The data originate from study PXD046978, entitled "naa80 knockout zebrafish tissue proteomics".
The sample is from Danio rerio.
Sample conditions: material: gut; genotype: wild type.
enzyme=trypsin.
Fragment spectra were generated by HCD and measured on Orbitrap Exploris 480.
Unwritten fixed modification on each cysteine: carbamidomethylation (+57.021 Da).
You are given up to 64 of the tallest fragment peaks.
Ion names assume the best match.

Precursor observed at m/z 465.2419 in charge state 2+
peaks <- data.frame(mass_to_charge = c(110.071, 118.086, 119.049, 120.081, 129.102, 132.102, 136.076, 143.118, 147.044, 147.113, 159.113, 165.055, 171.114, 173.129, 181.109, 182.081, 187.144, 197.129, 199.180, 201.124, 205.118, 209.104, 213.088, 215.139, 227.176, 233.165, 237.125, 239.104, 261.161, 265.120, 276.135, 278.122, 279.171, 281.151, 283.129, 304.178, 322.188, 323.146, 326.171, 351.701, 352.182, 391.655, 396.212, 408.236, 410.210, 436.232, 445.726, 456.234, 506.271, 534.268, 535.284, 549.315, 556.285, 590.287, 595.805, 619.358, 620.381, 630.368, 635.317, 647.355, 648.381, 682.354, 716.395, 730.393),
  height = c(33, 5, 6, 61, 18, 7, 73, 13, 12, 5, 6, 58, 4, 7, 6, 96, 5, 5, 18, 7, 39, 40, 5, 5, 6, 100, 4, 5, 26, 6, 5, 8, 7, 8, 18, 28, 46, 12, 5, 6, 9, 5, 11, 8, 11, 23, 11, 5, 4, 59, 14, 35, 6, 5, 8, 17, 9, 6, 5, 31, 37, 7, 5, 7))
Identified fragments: y1 at 182.081, y2 at 283.129, y3 at 396.212, b2 at 209.104, b3 at 322.188, b5 at 534.268, b6 at 647.355, y2-H2O at 265.120, y5-H2O at 590.287, b3-H2O at 304.178, b7-H2O at 730.393, a2 at 181.109, a5 at 506.271, a6 at 619.358, precursor-H2O++ at 456.234, internal LPD at 326.171, H immonium at 110.071, Y immonium at 136.076
Interpretation: HALPDLTY - very strong
PTMs: none
Theoretical neutral mass: 928.4654 Da
Error: +4.1 ppm
Species: Danio rerio
Stretches of unproven order: H1-A2, P4-D5